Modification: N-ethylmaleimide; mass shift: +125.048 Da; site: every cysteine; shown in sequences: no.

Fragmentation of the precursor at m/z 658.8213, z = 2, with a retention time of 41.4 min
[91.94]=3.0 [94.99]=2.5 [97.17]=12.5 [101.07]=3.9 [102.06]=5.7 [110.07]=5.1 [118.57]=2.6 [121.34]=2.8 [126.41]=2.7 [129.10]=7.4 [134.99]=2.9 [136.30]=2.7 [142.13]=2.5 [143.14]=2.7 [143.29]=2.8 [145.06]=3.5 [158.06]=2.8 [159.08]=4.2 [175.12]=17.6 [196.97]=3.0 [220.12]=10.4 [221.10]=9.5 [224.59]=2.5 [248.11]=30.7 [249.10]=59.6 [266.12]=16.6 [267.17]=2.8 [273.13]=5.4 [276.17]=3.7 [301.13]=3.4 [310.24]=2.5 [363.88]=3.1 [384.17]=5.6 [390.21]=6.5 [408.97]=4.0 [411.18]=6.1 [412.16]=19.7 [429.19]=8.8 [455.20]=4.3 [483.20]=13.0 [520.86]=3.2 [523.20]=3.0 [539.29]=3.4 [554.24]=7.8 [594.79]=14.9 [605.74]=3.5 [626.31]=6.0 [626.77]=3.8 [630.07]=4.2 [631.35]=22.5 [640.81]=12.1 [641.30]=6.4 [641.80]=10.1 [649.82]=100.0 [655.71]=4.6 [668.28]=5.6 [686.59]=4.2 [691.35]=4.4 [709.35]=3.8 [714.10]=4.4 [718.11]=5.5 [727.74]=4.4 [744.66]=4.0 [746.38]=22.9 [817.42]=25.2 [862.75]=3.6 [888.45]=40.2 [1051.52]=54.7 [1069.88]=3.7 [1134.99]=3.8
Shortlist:
  QHYAADQINTR, very strong, 99%
Modified residues: none; Molecular formula: C55H85N19O19; Mass error: +0.9 ppm; Share of listed intensity explained: 70%; Organism: Drosophila melanogaster; Neutral mass: 1315.628 Da
Peaks accounted for: y1 (175.12) | y2 (276.17) | y3 (390.21) | y5 (631.35) | y6 (746.38) | y7 (817.42) | y8 (888.45) | y9 (1051.52) | y10^2 (594.79) | b2 (266.12) | b3 (429.19) | b2-H2O (248.11) | b2-NH3 (249.10) | b3-H2O (411.18) | b3-NH3 (412.16) | b4-NH3 (483.20) | b5-NH3 (554.24) | b6-H2O (668.28) | a1 (101.07) | precursor-H2O^2 (649.82) | internal-HY-CO (273.13) | internal-HY (301.13) | H immonium (110.07)

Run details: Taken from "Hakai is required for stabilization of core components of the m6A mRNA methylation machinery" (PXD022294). Sample from Drosophila melanogaster. Sample conditions: strain: S2R+; material: cells; genotype: control knockdown (lacZ dsRNA). Digest: trypsin. Instrument: Q Exactive Plus, HCD.